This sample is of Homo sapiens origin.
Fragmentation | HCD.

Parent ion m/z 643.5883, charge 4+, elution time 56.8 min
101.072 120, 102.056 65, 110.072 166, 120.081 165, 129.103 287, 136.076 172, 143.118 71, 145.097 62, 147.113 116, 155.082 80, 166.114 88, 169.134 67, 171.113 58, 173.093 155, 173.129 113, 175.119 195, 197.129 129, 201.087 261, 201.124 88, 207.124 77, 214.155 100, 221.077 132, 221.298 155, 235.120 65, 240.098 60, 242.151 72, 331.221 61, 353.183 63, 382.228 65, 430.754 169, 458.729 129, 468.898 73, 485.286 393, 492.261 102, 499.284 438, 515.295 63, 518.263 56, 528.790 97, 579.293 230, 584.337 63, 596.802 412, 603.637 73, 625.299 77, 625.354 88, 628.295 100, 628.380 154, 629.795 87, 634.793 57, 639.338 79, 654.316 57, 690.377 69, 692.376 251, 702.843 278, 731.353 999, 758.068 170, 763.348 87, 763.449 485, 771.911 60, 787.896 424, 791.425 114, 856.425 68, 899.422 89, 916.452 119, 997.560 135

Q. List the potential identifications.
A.
* AEVPRPIPHIGPDYIPTEEERR: 99%

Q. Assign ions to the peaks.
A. y1 = 175.119; y2 = 331.221; y2^2 = 166.114; y7 = 916.452; y7^2 = 458.729; y9^2 = 596.802; y10^2 = 654.316; y11^2 = 702.843; y11^3 = 468.898; y12^2 = 731.353; y13^2 = 787.896; y14^2 = 856.425; y15^3 = 603.637; y19^3 = 758.068; b2 = 201.087; b7 = 763.449; b7^2 = 382.228; b8^2 = 430.754; b9 = 997.560; b9^2 = 499.284; b11^2 = 584.337; b13^2 = 690.377; b14^2 = 771.911; y7-17 = 899.422; a2 = 173.093; precursor-17^4 = 639.338; internal IG-28 = 143.118; internal GP = 155.082; internal VP-28 = 169.134; internal IG = 171.113; internal VP = 197.129; internal PH-28 = 207.124; internal PH = 235.120; imm E = 102.056; imm H = 110.072; imm Y = 136.076

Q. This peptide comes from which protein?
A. OCIA domain-containing protein 1 (OCIAD1, Q9NX40), residues 12 to 33.

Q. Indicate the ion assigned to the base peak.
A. That peak, m/z 731.353, is y12^2: the last 12 residues (GPDYIPTEEERR), charge 2+.

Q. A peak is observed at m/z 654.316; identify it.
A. Assignment for m/z 654.316: y10^2, i.e. the last 10 residues (DYIPTEEERR), charge 2+.